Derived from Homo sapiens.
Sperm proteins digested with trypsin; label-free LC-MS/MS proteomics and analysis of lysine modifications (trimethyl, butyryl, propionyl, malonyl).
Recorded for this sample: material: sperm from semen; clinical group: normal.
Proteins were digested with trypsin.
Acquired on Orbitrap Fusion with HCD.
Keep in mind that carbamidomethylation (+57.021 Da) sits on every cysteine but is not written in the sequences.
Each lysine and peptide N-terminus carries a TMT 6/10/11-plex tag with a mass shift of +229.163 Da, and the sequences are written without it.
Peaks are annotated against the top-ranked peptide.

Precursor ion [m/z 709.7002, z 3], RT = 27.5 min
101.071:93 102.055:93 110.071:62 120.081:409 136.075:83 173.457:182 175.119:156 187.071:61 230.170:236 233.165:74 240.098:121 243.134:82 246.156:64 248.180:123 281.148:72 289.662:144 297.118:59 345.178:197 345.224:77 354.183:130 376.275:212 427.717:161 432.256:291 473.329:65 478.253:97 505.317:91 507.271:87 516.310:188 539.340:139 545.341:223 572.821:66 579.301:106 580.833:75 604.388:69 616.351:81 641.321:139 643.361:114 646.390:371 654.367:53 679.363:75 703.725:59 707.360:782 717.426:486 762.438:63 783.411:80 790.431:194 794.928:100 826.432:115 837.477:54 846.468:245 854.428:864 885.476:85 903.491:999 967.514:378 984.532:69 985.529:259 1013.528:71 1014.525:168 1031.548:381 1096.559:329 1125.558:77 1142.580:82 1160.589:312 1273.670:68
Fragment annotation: [(175.119, "y1+ +R"), (246.156, "y2+ +A"), (345.224, "y3+ +V"), (432.256, "y4+ +S"), (545.341, "y5+ +L"), (646.390, "y6+ +T"), (717.426, "y7+ +A"), (846.468, "y8+ +E"), (903.491, "y9+ +G"), (1031.548, "y10+ +Q"), (1160.589, "y11+ +E"), (1273.670, "y12+ +L"), (478.253, "b2+ +TM[Oxidation]"), (579.301, "b3+ +T"), (707.360, "b4+ +Q"), (854.428, "b5+ +F"), (967.514, "b6+ +L"), (1096.559, "b7+ +E"), (885.476, "y9-H2O+"), (1014.525, "y10-NH3+"), (507.271, "y10-H2O++"), (1142.580, "y11-H2O+"), (643.361, "b4-CH4SO+"), (790.431, "b5-CH4SO+"), (679.363, "a4+"), (826.432, "a5+"), (187.071, "internal-GE"), (243.134, "internal-LE"), (101.071, "imm(Q)"), (102.055, "imm(E)"), (120.081, "imm(F)"), (230.170, "whole tag")]
Ranked matches:
- TM[Oxidation]TQFLEQGEATLSVAR [high]
Modifications: oxidation on M2
Monoisotopic mass: 2126.0881 Da
Mass error: -4.4 ppm
Bond coverage: 15 of 16
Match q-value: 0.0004
Order taken from the database: T1-M2